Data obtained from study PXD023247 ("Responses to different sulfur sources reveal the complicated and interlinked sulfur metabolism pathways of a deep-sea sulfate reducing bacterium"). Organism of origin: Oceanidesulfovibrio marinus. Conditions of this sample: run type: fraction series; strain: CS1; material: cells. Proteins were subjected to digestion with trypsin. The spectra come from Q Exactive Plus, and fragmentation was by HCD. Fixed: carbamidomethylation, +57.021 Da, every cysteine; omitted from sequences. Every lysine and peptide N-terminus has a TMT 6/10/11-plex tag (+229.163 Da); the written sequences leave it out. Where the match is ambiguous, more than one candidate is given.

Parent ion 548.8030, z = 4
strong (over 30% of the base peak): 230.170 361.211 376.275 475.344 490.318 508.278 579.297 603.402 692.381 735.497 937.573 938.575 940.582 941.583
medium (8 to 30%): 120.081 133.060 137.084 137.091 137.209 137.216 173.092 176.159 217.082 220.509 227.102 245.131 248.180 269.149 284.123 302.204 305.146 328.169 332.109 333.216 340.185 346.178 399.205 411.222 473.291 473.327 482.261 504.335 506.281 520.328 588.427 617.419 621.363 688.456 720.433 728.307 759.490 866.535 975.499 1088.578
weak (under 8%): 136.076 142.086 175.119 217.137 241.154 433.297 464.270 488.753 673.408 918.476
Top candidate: SFDLPEGLSEDAVLNK (confidence 99%)
Modifications: only the fixed ones
Molecular formula: C92[13C]8H160N20[15N]2O32
Calculated monoisotopic mass: 2191.1778 Da
Error: +2.3 ppm
Share of listed intensity explained: 42%
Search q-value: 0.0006
Source protein: Probable glycine dehydrogenase (decarboxylating) subunit 1 (gcvPA, A0A6P1ZF21)
Residues: 38-53
Species: Oceanidesulfovibrio marinus
Observed mass: 2191.183 Da
Residues the ladder does not order: S1-F2, P5-E6, S9-V13
Annotation: F immonium 120.081; cleaved tag 230.170; internal PEG 284.123; y3^2 302.204; internal SED 332.109; internal LPE 340.185; y1 376.275; b2 464.270; y2-17 473.291; y2 490.318; b3 579.297; y3 603.402; b4 692.381; b6 918.476; b7 975.499; b8 1088.578